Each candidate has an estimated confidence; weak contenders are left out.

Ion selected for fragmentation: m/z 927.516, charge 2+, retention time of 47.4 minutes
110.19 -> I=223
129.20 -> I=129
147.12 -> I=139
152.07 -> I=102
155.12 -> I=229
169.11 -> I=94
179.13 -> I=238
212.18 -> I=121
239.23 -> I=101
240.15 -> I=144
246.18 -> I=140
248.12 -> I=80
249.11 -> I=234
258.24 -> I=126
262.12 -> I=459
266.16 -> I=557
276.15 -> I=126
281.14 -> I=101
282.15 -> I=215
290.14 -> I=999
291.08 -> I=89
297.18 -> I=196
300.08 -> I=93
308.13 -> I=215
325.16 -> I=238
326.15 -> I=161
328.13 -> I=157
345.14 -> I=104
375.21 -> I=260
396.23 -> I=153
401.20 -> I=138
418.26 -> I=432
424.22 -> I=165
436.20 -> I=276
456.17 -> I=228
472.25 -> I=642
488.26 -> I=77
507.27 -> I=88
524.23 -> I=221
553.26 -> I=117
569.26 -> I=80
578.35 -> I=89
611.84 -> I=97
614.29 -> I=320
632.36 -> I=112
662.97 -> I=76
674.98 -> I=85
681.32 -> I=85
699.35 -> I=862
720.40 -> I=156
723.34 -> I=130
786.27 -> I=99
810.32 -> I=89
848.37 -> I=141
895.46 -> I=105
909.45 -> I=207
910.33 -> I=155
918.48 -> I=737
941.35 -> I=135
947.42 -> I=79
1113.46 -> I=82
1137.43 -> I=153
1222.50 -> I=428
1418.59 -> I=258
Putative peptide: (+42.01)-HQKPVPALNQPGGIVEK
ID confidence: low, 55%
Lower-ranked matches: HQK(+42.01)PVPALNQPGGIVEK [very low, 20%]
Same sequence; the site is what is uncertain.
Labelled peaks (first sequence): 147.12 y1; 152.07 a1; 276.15 y2; 290.14 b2-H2O; 308.13 b2; 375.21 y3; 418.26 b3-H2O; 436.20 b3; 488.26 y4; 578.35 b10++; 611.84 y12++; 614.29 b5-H2O; 632.36 b5; 681.32 y7-H2O; 699.35 y7; 895.46 b8-H2O; 918.48 precursor-H2O++; 941.35 y9; 1222.50 y12

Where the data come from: Biological source: Salmonella phage SPN3US. Conditions of this sample: material: cells; medium: M9CA medium with glucose. Enzymatic digestion was performed using trypsin. Mass spectrometer used: Orbitrap Fusion Lumos. The fragment scans are low resolution (about ±0.5 m/z).